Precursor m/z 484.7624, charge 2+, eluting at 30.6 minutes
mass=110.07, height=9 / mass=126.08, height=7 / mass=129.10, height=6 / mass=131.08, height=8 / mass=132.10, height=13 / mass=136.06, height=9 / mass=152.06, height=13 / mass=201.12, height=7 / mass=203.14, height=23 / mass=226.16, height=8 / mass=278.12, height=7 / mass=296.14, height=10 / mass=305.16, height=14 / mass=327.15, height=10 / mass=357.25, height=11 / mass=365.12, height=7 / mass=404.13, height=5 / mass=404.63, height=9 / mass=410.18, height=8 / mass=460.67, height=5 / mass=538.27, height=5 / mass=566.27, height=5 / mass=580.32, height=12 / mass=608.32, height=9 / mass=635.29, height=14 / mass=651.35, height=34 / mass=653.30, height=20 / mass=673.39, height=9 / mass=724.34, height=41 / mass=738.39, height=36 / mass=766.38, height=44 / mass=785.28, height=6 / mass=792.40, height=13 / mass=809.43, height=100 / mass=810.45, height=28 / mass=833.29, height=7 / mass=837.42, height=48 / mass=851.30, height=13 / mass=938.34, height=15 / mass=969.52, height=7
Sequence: SAHNKDIAL
Confidence: firm
Other possibilities: none
Calculated monoisotopic mass: 967.5087 Da
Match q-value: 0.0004
Protein: TP53-binding protein 1 (TP53BP1, Q12888)
Species: Homo sapiens
Stretches of unproven order: S1-A2
Matched peaks: immonium H = 110.07, a2 = 131.08, y1 = 132.10, y2 = 203.14, b3-H2O = 278.12, b3 = 296.14, b6^2 = 327.15, b4 = 410.18, b5 = 538.27, b6-H2O = 635.29, b6 = 653.30, y6 = 673.39, a7 = 738.39, b7 = 766.38, a8 = 809.43, y7 = 810.45, b8 = 837.42

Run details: Origin (species): Homo sapiens. Experimental condition: material: primary tumor tissue (rectum); clinical group: rectum adenocarcinoma; extract: HLA class I peptides (W6/32 immunoprecipitation). Was there a digestion step? No, the peptides were measured without protease treatment. Instrument used: Orbitrap Ascend.